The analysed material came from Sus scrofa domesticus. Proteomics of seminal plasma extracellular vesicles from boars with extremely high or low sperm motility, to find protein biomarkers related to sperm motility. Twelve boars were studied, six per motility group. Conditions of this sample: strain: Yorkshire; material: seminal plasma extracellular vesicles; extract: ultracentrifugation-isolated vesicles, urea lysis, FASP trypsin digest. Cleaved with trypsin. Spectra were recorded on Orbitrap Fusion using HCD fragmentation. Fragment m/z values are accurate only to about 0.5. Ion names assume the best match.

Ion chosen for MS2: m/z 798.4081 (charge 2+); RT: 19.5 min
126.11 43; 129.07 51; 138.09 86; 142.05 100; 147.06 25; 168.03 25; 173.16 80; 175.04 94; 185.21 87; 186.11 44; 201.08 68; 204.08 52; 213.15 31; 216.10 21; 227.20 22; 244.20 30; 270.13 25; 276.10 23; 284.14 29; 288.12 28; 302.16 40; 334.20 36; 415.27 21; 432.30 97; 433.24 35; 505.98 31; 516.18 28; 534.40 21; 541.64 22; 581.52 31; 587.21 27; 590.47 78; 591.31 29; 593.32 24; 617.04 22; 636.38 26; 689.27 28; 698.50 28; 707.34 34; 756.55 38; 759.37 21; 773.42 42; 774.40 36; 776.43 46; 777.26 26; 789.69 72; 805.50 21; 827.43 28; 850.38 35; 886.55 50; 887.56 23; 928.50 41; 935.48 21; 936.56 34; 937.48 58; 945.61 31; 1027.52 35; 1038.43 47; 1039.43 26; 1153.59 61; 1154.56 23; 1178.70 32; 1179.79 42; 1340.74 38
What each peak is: 175.04 (y1); 432.30 (y3); 773.42 (y6); 945.61 (y8); 698.50 (y12++); 201.08 (b2); 288.12 (b3); 415.27 (y3-NH3); 827.43 (y7-NH3); 270.13 (b3-H2O); 534.40 (b5-H2O); 805.50 (b8-H2O); 173.16 (a2); 789.69 (precursor-H2O++); 433.24 (y3 M+1)
Leading candidate: TVSYTVTAPEDTRR
Probability correct: 90%
PTMs: none | Error: +4.1 ppm | Share of listed intensity explained: 27% | Cleavages seen: 6 of 13 | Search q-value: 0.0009 | Neutral mass: 1594.802 Da | Residues whose order the peaks leave open: T1-V2, Y4-V6, T7-A8, P9-D11, T12-R13